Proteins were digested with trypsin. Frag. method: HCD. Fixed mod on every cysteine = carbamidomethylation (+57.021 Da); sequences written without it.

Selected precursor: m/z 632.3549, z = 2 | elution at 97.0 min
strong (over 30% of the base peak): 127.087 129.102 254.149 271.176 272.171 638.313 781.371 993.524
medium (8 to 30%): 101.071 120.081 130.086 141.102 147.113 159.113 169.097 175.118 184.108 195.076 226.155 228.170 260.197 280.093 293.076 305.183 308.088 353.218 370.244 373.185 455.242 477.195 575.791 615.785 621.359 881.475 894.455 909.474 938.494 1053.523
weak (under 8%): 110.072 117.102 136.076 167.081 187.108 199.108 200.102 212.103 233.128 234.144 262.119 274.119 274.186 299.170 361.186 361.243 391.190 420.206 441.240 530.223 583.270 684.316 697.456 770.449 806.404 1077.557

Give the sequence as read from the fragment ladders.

Precursor at m/z 632.3549 and 2+, hence neutral mass 1262.695 Da.

Series: y; read from: C-terminus; start: water plus a proton (19.018):
y1 147.113: +128.095 = K
y2 234.144: +87.031 = S
y3 305.183: +71.039 = A
y4 420.206: +115.023 = D
y5 583.270: +163.064 = Y
y6 684.316: +101.046 = T
y7 781.371: +97.055 = P
y8 894.455: +113.084 = L/I
y9 993.524: +99.069 = V
Last y ion to MH+: 270.18 = a gap of unknown composition

Starting from a proton (1.007), the b series reads from the N-terminus:
b? 271.176: +270.169 = a gap of unknown composition
b? 370.244: +99.068 = V

From these steps alone: (270.169 Da)VLPTYDASK. L = Leu or Ile.

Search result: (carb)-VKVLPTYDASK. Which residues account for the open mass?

270.169 Da is (carb)-VK, whose residues add up to 270.169.
The peptide's calculated mass is 1262.687 Da.

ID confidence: strong
Marked peaks: 129.102 [y1-H2O] | 130.086 [y1-NH3] | 136.076 [immonium Y] | 147.113 [y1] | 234.144 [y2] | 254.149 [b2-NH3] | 271.176 [b2] | 305.183 [y3] | 353.218 [b3-NH3] | 370.244 [b3] | 391.190 [y7++] | 420.206 [y4] | 477.195 [PTYD internal] | 583.270 [y5] | 684.316 [y6] | 781.371 [y7] | 894.455 [y8] | 993.524 [y9]